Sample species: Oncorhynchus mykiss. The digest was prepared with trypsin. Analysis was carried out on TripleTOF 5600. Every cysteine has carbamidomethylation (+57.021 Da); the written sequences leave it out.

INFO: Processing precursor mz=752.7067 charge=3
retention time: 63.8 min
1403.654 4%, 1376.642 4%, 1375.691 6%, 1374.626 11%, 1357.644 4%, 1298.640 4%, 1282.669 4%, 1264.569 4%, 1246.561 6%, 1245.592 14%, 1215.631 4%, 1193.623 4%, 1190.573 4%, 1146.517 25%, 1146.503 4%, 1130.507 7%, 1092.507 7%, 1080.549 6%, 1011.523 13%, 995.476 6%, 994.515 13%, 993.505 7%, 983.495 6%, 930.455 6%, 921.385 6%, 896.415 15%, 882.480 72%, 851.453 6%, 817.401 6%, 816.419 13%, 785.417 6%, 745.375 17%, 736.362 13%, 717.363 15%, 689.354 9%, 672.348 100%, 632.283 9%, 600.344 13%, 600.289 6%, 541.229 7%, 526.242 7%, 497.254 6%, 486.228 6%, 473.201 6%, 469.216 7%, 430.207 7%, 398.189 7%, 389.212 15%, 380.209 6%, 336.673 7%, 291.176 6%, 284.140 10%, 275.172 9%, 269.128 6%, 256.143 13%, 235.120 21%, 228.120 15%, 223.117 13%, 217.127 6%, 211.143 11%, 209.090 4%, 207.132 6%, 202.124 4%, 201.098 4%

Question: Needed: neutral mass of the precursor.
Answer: Computed: 2255.098 Da. Method: (m/z − 1.00728) × 3.

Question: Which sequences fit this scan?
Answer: YSPHFLANTDVEPIPWNQK, 99%

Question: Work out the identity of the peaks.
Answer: 211.14 = internal PI, 235.12 = internal PH, 256.14 = internal PW-CO, 275.17 = y2, 284.14 = internal PW, 336.67 = y5 2+, 389.21 = y3, 469.22 = internal SPHF, 497.25 = y8-H2O 2+, 526.24 = internal PWNQ, 632.28 = b5, 672.35 = y5, 745.38 = b6, 785.42 = y6, 816.42 = b7, 882.48 = y7, 930.46 = b8, 993.51 = y8-H2O, 994.52 = y8-NH3, 1011.52 = y8, 1146.52 = b10, 1245.59 = b11, 1374.63 = b12

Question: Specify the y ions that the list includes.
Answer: y2, y3, y5, y6, y7 and y8.

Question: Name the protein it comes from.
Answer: Adenosine deaminase (LOC110532631, A0A8C7SDE9), residues 147 to 165; it is shared, with other genes numbering 1.

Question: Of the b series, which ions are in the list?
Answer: b5, b6, b7, b8, b10, b11 and b12.